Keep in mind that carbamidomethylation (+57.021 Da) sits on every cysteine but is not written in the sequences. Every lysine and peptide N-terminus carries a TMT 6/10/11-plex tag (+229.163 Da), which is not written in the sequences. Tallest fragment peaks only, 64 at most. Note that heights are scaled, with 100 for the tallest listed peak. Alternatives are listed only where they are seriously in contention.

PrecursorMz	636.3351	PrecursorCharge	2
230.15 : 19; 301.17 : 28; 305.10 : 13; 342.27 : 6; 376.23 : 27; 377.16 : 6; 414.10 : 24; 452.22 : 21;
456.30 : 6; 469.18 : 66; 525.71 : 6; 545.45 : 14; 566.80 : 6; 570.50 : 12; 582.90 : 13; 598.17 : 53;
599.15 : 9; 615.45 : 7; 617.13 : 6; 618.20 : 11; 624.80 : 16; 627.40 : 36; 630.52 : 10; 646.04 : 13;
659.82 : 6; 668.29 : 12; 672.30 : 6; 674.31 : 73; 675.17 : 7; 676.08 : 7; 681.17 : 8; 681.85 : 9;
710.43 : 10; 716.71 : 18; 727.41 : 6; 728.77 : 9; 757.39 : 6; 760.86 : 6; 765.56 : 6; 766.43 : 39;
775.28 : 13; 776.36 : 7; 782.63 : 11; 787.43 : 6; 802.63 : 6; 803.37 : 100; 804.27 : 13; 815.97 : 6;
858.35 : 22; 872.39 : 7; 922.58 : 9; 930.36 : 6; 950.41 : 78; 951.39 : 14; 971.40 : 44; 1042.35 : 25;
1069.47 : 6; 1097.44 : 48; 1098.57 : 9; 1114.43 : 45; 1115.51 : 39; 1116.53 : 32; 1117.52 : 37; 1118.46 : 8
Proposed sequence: ALMEEFFR (very high)
Molecular formula: C56[13C]4H91N12[15N]O15S | Calculated monoisotopic mass: 1270.6583 Da | Precursor mass error: -2.1 ppm | Intensity explained: 54% | Backbone bonds with an ion: 7 of 7 | Protein match: Dual specificity calcium/calmodulin-dependent 3',5'-cyclic nucleotide phosphodiesterase 1B (PDE1B, Q01064) | Position in protein: 387-394 | Neutral mass: 1270.656 Da | Residues the ladder does not order: none
Marked peaks:
230.15 : 19 (none); 301.17 : 28 (b1); 305.10 : 13 (y2-17); 342.27 : 6 (none); 376.23 : 27 (none); 377.16 : 6 (none); 414.10 : 24 (b2); 452.22 : 21 (y3-17);
456.30 : 6 (none); 469.18 : 66 (y3); 525.71 : 6 (none); 545.45 : 14 (none); 566.80 : 6 (none); 570.50 : 12 (none); 582.90 : 13 (none); 598.17 : 53 (y4);
599.15 : 9 (y4 13C); 615.45 : 7 (none); 617.13 : 6 (none); 618.20 : 11 (none); 624.80 : 16 (none); 627.40 : 36 (p-18^2); 630.52 : 10 (none); 646.04 : 13 (none);
659.82 : 6 (none); 668.29 : 12 (none); 672.30 : 6 (none); 674.31 : 73 (b4); 675.17 : 7 (b4 13C); 676.08 : 7 (none); 681.17 : 8 (none); 681.85 : 9 (none);
710.43 : 10 (none); 716.71 : 18 (none); 727.41 : 6 (y5); 728.77 : 9 (none); 757.39 : 6 (none); 760.86 : 6 (none); 765.56 : 6 (none); 766.43 : 39 (none);
775.28 : 13 (none); 776.36 : 7 (none); 782.63 : 11 (none); 787.43 : 6 (none); 802.63 : 6 (none); 803.37 : 100 (b5); 804.27 : 13 (b5 13C); 815.97 : 6 (none);
858.35 : 22 (y6); 872.39 : 7 (none); 922.58 : 9 (none); 930.36 : 6 (none); 950.41 : 78 (b6); 951.39 : 14 (b6 13C); 971.40 : 44 (y7); 1042.35 : 25 (none);
1069.47 : 6 (a7); 1097.44 : 48 (b7); 1098.57 : 9 (b7 13C); 1114.43 : 45 (none); 1115.51 : 39 (none); 1116.53 : 32 (none); 1117.52 : 37 (none); 1118.46 : 8 (none)

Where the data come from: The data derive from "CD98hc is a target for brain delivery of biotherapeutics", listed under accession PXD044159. The sample material stems from Homo sapiens. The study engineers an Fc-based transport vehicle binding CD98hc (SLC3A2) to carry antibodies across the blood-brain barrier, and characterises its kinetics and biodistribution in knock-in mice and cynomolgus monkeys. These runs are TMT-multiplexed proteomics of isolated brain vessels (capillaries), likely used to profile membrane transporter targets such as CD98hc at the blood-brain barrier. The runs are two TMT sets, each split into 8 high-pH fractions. Cleavage enzyme: trypsin. Instrument and fragmentation method: Orbitrap Fusion, CID. MS2 resolution: low (0.5 m/z tolerance).